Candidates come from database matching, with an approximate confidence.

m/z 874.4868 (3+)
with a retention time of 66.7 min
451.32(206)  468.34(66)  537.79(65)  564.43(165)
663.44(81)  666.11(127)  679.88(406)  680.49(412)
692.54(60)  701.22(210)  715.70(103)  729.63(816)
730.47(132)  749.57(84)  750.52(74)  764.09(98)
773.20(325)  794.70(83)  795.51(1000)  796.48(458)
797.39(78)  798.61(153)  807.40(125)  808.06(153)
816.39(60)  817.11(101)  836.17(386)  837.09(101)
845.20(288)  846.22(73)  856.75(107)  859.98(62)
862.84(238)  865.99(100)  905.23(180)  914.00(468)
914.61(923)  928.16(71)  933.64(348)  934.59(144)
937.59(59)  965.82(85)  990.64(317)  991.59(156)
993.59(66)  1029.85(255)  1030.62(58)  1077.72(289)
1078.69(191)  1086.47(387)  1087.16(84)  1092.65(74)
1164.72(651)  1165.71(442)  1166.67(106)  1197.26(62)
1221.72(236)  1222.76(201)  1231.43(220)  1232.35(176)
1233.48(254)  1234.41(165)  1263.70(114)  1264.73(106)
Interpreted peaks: {"b4": 795.51, "b10++": 729.63, "y9": 1164.72, "y15++": 914.00, "b4 iso1": 796.48, "y9 iso1": 1165.71, "b3": 680.49, "b9++": 679.88, "b18++": 1086.47, "b13-H2O++": 836.17, "y6": 933.64, "b11++": 773.20, "y7": 990.64, "y8 or y18++": 1077.72, "b13++": 845.20, "b17++": 1029.85, "b8": 1221.72, "y11++": 701.22, "y1": 451.32, "b8 iso1": 1222.76, "y15-H2O++": 905.23, "y2": 564.43, "y7 iso1": 991.59, "y6 iso1": 934.59, "y10": 1263.70, "y10 iso1": 1264.73, "b11-H2O++": 764.09, "b16++": 965.82, "y4": 749.57, "b7": 1092.65, "b15-H2O++": 928.16, "b6": 993.59, "b1": 468.34, "y3": 692.54, "b12++": 816.39}
Peptide: [+304.2071]-YVLDPTVEHVSSGPSGQIK[+304.2071]
Confidence: secure
PTMs: a TMTpro tag on the N-terminus and a TMTpro tag on K19
Elemental formula: C105[13C]14H191N25[15N]4O36
Error: +1.1 ppm
Backbone bonds with an ion: 15 of 18
Observed mass: 2620.439 Da
Stretches of unproven order: V2-L3, P5-T6, P14-S15

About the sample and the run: Sample: Drosophila melanogaster. Experimental condition: material: larval brain; extract: streptavidin pull-down of biotinylated proteins. The peptides come from proteins digested with trypsin. Recorded with CID fragmentation (instrument: Orbitrap Fusion Lumos). Fragments were measured at unit resolution, so match them within 0.5 m/z.